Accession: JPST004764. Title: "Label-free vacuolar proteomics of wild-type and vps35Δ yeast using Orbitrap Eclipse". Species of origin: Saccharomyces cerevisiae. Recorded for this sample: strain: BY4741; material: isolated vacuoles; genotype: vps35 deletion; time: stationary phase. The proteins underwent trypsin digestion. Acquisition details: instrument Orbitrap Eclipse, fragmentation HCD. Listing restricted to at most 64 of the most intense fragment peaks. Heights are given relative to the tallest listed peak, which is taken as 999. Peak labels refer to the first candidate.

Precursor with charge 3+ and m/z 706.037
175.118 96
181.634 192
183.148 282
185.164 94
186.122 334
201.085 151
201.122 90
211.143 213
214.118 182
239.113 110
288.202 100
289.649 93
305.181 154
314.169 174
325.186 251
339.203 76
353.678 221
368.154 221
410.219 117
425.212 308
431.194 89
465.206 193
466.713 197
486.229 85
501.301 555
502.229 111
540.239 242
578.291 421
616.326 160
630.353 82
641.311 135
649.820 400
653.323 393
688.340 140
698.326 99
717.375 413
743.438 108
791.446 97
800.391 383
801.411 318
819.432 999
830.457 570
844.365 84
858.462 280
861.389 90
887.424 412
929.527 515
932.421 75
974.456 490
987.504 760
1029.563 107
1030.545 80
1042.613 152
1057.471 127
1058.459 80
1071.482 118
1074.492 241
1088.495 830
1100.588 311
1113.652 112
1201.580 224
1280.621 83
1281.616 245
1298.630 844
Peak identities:
- 186.122: a2
- 214.118: b2
- 305.181: y3
- 486.229: b5
- 501.301: y5
- 616.326: y6
- 717.375: y7
- 830.457: y8
- 861.389: b8
- 929.527: y9
- 932.421: b9
- 1042.613: y10
- 1057.471: b11-NH3
- 1074.492: b11
- 1113.652: y11
Best hit: NVSNAFNNAAAIVITDPVTGK
ID confidence: 0.99
Mods: none | Elemental formula: C92H150N26O31 | Calculated monoisotopic mass: 2115.0960 Da | Bonds covered: 12 of 20 | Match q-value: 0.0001 | Protein: Chromatin structure-remodeling complex subunit RSC9 (RSC9, Q03124) | Location: 444-464
Probably mixed in: HTEPLQLPLNSSFLDYSR/3 at m/z 706.36, with y1 175.118, b2 239.113, b3 368.154, y3 425.212, b4 465.206, y4 540.239, b5 578.291, y5 653.323, y6 800.391, b7 819.432, y7 887.424, y8 974.456, b9 1029.563, y9 1088.495, y10 1201.580, y11 1298.630